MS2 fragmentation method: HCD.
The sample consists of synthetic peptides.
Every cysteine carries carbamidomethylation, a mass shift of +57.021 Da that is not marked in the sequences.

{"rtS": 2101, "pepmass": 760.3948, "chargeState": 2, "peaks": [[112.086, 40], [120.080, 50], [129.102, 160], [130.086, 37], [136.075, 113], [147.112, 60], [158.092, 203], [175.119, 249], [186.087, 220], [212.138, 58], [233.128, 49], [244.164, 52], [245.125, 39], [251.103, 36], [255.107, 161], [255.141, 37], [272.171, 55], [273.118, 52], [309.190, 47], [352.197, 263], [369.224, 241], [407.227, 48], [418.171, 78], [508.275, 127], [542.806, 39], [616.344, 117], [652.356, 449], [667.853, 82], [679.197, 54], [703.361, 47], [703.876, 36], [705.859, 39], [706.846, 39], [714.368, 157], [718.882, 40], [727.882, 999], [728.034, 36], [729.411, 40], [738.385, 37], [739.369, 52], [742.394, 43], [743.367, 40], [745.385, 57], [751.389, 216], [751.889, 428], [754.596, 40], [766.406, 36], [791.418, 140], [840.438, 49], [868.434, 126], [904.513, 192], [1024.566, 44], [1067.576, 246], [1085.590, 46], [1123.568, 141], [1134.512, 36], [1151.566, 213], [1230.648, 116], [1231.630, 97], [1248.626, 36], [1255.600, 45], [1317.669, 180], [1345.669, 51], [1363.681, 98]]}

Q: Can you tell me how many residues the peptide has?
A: 12 residues.

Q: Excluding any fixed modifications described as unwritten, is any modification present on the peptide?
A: No modifications to list.

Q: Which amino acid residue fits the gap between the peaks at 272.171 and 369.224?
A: The distance between the peaks is 97.053, which fits the residue mass of proline (P), 97.053.

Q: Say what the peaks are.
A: 652.36 is y5, 751.89 is prec-17(2+), 352.20 is y3-17, 175.12 is y1, 1067.58 is y8-17, 369.22 is y3, 186.09 is b2, 751.39 is prec-18(2+), 1151.57 is b9, 158.09 is a2, 904.51 is y7-17, 1317.67 is y10-17, 255.11 is b3-18, 1123.57 is a9, 868.43 is b7, 1230.65 is y9-17, 136.08 is imm. Y, 667.85 is y10(2+), 418.17 is b4-18, 272.17 is y2, 273.12 is b3, 1345.67 is b11, 840.44 is a7, 112.09 is imm. R-17, 542.81 is y8(2+), 245.13 is a3, 255.14 is y2-17, 251.10 is int(SY), 1248.63 is b10

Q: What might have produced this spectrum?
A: {"NASYYLRPWPPR": "very strong, 99%"}

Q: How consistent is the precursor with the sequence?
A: The calculated value is m/z 760.3939, and the resulting error is +1.2 ppm.

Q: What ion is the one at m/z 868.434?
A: It is b7 at m/z 868.434: the first 7 residues (NASYYLR), charge 1+.

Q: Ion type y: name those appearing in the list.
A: y1, y2, y3, y5, y8 and y10.